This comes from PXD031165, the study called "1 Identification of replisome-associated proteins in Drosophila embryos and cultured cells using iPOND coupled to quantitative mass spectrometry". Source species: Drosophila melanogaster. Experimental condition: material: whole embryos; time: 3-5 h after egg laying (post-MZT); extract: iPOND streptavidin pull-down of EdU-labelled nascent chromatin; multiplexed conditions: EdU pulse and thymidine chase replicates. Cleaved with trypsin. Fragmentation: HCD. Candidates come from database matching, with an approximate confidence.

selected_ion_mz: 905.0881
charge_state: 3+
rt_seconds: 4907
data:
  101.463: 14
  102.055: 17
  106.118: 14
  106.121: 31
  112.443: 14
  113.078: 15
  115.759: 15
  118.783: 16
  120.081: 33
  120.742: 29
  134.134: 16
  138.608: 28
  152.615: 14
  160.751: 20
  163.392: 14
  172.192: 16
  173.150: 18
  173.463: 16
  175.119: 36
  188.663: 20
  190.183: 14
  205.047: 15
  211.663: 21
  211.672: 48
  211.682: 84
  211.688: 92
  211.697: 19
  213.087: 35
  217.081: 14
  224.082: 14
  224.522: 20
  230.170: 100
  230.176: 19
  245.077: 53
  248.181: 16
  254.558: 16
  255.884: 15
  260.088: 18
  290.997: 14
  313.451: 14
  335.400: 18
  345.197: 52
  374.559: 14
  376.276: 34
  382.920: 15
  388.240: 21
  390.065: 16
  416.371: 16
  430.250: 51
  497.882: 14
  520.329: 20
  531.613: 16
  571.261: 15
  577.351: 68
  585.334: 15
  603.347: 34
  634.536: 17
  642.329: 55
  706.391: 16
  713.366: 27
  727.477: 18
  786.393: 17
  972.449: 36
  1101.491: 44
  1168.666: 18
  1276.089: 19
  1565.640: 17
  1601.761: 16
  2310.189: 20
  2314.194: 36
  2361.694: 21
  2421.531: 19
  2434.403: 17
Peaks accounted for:
376.276,y1 +K[TMT6plex]
520.329,y3 +GS
577.351,y4 +G
706.391,y5 +E
430.250,b2 +[TMT6plex]-AE
642.329,b4 +PD
713.366,b5 +A
972.449,b8 +SGD
1101.491,b9 +E
260.088,internal SGD
102.055,Imm-E
120.081,Imm-F
230.170,whole tag
Top hit: [TMT6plex]-AEPDASGDEVDEFDAMVEGGSK[TMT6plex] (90%)
Calculated monoisotopic mass: 2712.2478 Da
Share of listed intensity explained: 28%
Protein match: DNA topoisomerase 2 (Top2, P15348)
Location: 1279-1300
Organism: Drosophila melanogaster
Measured neutral mass: 2712.242 Da
Order not fixed by the main ion series: A1-E2, P3-D4, S6-D8, V10-V17, G20-S21